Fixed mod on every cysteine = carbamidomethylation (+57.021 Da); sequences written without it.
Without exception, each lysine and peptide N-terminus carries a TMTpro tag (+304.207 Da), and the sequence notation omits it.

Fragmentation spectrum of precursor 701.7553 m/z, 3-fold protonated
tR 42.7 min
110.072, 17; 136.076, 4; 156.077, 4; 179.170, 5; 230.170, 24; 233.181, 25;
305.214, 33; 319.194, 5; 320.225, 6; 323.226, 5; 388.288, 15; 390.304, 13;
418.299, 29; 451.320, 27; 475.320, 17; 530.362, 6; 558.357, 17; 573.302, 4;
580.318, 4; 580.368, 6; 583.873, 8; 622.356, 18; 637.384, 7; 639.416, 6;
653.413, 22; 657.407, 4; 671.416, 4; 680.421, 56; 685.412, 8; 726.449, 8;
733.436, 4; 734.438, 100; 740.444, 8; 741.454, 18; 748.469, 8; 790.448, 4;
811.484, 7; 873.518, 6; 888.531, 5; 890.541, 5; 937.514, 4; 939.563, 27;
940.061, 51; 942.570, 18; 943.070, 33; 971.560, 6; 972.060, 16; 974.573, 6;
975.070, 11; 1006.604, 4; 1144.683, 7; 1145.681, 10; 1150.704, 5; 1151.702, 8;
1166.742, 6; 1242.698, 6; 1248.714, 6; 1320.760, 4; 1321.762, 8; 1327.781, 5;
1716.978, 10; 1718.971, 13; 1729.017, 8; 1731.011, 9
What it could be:
1. LGM[Oxidation]PAFKPGEK, 99%
Chemical formula: C78[13C]21H162N16[15N]6O24S; Calculated monoisotopic mass: 2102.2380 Da; Bond coverage: 9 of 10; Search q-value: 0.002; Protein: Anamorsin (CIAPIN1, Q6FI81); Order not fixed by the main ion series: P4-A5
Peak annotations: y1 = 451.320, y2 = 580.368, y3 = 637.384, y3++ = 319.194, y4 = 734.438, y5 = 1166.742, y5++ = 583.873, y6++ = 657.407, y8++ = 741.454, b1 = 418.299, b2 = 475.320, b3 = 622.356, b5 = 790.448, b6 = 937.514, b7++ = 685.412, b3-CH4SO = 558.357, b5-CH4SO = 726.449, b6-CH4SO = 873.518, a1 = 390.304, precursor-CH4SO+++ = 680.421, int. PAFK = 748.469, tag ion = 305.214

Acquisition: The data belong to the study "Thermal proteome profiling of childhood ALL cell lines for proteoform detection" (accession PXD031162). Sampled organism(s): Homo sapiens. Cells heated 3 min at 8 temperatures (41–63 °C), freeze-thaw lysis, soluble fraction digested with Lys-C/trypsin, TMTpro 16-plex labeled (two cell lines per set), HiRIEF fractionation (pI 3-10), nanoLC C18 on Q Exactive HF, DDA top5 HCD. Sample details: material: cells; health: childhood B cell precursor acute lymphoblastic leukemia; extract: soluble protein after heat treatment; fraction: 55. Peptides were generated by digestion with trypsin. Measured on Q Exactive HF (HCD).